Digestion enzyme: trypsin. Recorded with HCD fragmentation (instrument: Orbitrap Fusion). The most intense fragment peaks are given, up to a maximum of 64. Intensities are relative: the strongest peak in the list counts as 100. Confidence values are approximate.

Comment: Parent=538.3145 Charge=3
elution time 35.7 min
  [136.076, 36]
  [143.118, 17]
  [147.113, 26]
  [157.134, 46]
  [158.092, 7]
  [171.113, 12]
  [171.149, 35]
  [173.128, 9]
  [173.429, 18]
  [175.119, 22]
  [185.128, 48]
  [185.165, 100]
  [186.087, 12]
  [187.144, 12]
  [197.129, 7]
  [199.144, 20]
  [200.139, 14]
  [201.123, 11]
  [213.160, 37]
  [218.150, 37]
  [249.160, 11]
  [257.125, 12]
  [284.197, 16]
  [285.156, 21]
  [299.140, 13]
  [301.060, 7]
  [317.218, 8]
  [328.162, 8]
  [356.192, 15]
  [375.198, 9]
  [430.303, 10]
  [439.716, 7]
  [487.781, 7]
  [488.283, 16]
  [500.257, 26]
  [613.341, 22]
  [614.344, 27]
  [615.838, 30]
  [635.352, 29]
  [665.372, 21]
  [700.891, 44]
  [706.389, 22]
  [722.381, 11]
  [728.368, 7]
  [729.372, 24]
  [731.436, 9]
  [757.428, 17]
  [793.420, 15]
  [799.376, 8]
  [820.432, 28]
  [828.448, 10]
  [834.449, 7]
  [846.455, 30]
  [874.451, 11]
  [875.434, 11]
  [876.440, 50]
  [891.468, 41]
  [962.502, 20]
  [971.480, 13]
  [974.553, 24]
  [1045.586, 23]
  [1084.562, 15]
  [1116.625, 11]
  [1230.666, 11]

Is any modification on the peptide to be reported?
Negative.

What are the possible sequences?
  VLAVNAAKDATELVAK [0.99]

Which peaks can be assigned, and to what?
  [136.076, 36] [unknown]
  [143.118, 17] [unknown]
  [147.113, 26] [y1]
  [157.134, 46] [unknown]
  [158.092, 7] [unknown]
  [171.113, 12] [unknown]
  [171.149, 35] [unknown]
  [173.128, 9] [unknown]
  [173.429, 18] [unknown]
  [175.119, 22] [unknown]
  [185.128, 48] [unknown]
  [185.165, 100] [a2]
  [186.087, 12] [unknown]
  [187.144, 12] [unknown]
  [197.129, 7] [unknown]
  [199.144, 20] [unknown]
  [200.139, 14] [y2-H2O]
  [201.123, 11] [y2-NH3]
  [213.160, 37] [b2]
  [218.150, 37] [y2]
  [249.160, 11] [unknown]
  [257.125, 12] [internal-NAA]
  [284.197, 16] [b3]
  [285.156, 21] [internal-AVN]
  [299.140, 13] [unknown]
  [301.060, 7] [unknown]
  [317.218, 8] [y3]
  [328.162, 8] [unknown]
  [356.192, 15] [internal-AVNA]
  [375.198, 9] [unknown]
  [430.303, 10] [y4]
  [439.716, 7] [unknown]
  [487.781, 7] [y9^2+]
  [488.283, 16] [unknown]
  [500.257, 26] [unknown]
  [613.341, 22] [unknown]
  [614.344, 27] [unknown]
  [615.838, 30] [y12^2+]
  [635.352, 29] [unknown]
  [665.372, 21] [y13^2+]
  [700.891, 44] [y14^2+]
  [706.389, 22] [unknown]
  [722.381, 11] [unknown]
  [728.368, 7] [unknown]
  [729.372, 24] [unknown]
  [731.436, 9] [y7]
  [757.428, 17] [y15^2+]
  [793.420, 15] [unknown]
  [799.376, 8] [unknown]
  [820.432, 28] [unknown]
  [828.448, 10] [y8-H2O]
  [834.449, 7] [unknown]
  [846.455, 30] [y8]
  [874.451, 11] [unknown]
  [875.434, 11] [unknown]
  [876.440, 50] [unknown]
  [891.468, 41] [unknown]
  [962.502, 20] [unknown]
  [971.480, 13] [unknown]
  [974.553, 24] [y9]
  [1045.586, 23] [y10]
  [1084.562, 15] [unknown]
  [1116.625, 11] [y11]
  [1230.666, 11] [y12]

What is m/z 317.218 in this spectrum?
m/z 317.218 = y3; the last 3 residues (VAK), charge 1+.